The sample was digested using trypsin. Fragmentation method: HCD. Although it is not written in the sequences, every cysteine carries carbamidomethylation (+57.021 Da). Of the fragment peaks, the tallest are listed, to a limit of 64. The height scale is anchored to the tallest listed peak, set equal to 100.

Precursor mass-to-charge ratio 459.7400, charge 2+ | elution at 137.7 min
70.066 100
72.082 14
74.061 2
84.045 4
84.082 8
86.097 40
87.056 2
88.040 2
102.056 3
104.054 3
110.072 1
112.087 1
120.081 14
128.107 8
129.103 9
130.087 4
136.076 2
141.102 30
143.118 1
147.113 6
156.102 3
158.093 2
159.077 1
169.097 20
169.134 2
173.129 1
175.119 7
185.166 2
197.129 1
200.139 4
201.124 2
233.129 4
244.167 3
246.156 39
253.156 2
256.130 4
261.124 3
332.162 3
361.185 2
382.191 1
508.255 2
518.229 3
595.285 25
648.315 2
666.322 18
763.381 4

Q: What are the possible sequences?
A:
1) [+42.0106]-LPASFDAR - 0.99

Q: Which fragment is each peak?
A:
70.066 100 immonium P
72.082 14 n/a
74.061 2 n/a
84.045 4 n/a
84.082 8 n/a
86.097 40 immonium L/I
87.056 2 n/a
88.040 2 immonium D
102.056 3 n/a
104.054 3 n/a
110.072 1 n/a
112.087 1 immonium R-NH3
120.081 14 immonium F
128.107 8 a1
129.103 9 n/a
130.087 4 n/a
136.076 2 n/a
141.102 30 PA-CO internal
143.118 1 n/a
147.113 6 n/a
156.102 3 b1
158.093 2 y1-NH3
159.077 1 AS internal
169.097 20 PA internal
169.134 2 n/a
173.129 1 n/a
175.119 7 y1
185.166 2 n/a
197.129 1 n/a
200.139 4 n/a
201.124 2 n/a
233.129 4 n/a
244.167 3 n/a
246.156 39 y2
253.156 2 b2
256.130 4 PAS internal
261.124 3 n/a
332.162 3 n/a
361.185 2 y3
382.191 1 y7++
508.255 2 y4
518.229 3 PASFD internal
595.285 25 y5
648.315 2 y6-H2O
666.322 18 y6
763.381 4 y7

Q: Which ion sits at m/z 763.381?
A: The m/z 763.381 peak is y7, meaning the last 7 residues (PASFDAR), charge 1+.

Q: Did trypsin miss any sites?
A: No missed cleavages.

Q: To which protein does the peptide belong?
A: Cathepsin B (CTSB, P07858), residues 80 to 87.

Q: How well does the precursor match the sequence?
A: Against the calculated m/z of 459.7376, the error is +5.2 ppm.